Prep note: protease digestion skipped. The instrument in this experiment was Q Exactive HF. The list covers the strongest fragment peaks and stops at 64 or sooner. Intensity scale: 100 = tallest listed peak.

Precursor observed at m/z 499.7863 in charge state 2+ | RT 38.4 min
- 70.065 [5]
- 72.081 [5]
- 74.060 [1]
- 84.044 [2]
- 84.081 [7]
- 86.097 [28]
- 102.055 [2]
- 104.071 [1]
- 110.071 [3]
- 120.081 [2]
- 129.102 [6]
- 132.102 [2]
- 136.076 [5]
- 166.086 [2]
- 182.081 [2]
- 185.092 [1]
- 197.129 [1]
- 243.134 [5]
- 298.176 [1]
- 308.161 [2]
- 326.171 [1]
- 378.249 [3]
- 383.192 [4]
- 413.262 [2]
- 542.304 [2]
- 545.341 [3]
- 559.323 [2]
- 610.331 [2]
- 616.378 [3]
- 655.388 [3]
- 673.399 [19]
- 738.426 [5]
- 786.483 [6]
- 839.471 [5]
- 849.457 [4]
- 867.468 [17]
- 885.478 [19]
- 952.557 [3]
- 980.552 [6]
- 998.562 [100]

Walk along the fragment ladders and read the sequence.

Taking the precursor at m/z 499.7863 with its charge of 2+, we get a neutral mass of 997.558 Da.

For the y series, read from the C-terminus and start from water plus a proton (19.018):
y1 132.102: +113.084 = L/I
y? 545.341: +413.239 = an open gap
y? 616.378: +71.037 = A
y? 673.399: +57.021 = G
y? 786.483: +113.084 = L/I
Step from the last y ion to MH+: 212.08 = tentatively D + P, order unknown

We read the b series from the N-terminus, starting from a proton (1.007):
b? 326.171: +325.164 = an open gap
b? 383.192: +57.021 = G
b? 610.331: +227.139 = tentatively A + R, or L/I + N, or Q + V, order unknown
b? 738.426: +128.095 = K
b? 867.468: +129.042 = E
MH+ less water exceeds the last b ion by 113.09, corresponding to L/I

Across the two ladders, b 610.331 to the complement of y 545.341: 156.10 = R

Partial sequence: <212.08>LGARKEL. Any L could be I.

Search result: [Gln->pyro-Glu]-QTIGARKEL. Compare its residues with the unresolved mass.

[Gln->pyro-Glu]-QT weighs 212.080, for the gap of 212.08.
The peptide's calculated mass is 997.556 Da.

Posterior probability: 99%
Fragment ions: 132.102 = y1, 545.341 = y4, 616.378 = y5, 673.399 = y6, 786.483 = y7, 326.171 = b3, 383.192 = b4, 610.331 = b6, 738.426 = b7, 867.468 = b8, 243.134 = y2-H2O, 655.388 = y6-H2O, 308.161 = b3-H2O, 849.457 = b8-H2O, 84.044 = a1, 185.092 = a2, 298.176 = a3, 839.471 = a8, 998.562 = precursor, 413.262 = int GARK, 74.060 = Imm-T, 84.081 = Imm-K-NH3, 86.097 = Imm-L/I, 102.055 = Imm-E